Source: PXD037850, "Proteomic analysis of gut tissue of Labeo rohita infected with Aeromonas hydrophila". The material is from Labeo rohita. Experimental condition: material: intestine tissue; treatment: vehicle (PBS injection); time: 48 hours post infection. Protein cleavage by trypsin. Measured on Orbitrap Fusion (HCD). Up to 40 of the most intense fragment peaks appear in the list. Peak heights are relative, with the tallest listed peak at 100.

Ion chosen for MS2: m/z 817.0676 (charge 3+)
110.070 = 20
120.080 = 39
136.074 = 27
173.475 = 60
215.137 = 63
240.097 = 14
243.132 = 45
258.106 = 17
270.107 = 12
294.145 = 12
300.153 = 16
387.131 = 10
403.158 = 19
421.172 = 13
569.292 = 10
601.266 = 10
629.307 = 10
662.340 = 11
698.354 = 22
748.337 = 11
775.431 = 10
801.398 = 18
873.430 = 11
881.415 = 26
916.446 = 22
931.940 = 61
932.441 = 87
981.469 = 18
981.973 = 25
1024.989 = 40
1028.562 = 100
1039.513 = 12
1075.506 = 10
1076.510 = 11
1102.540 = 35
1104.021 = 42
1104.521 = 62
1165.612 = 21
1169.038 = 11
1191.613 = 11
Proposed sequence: LEGTSVTC(cam)YC(cam)LHPGVISTEIGR
How sure: 99%
Other possibilities: nothing close
PTMs: carbamidomethylation on C8 and carbamidomethylation on C10; Elemental formula: C104H169N29O35S2; Mass error: +1.3 ppm; Observed mass: 2448.181 Da
Marked peaks: 110.070 (immonium H), 136.074 (immonium Y), 215.137 (a2), 243.132 (b2), 300.153 (b3), 569.292 (b6-H2O), 662.340 (y6), 775.431 (y7), 801.398 (y14++), 881.415 (y15++), 931.940 (y16++), 932.441 (y16++ 13C), 981.469 (y17++), 981.973 (y17++ 13C), 1024.989 (y18++), 1028.562 (y10), 1075.506 (y19++), 1104.021 (y20++), 1104.521 (y20++ 13C), 1165.612 (y11)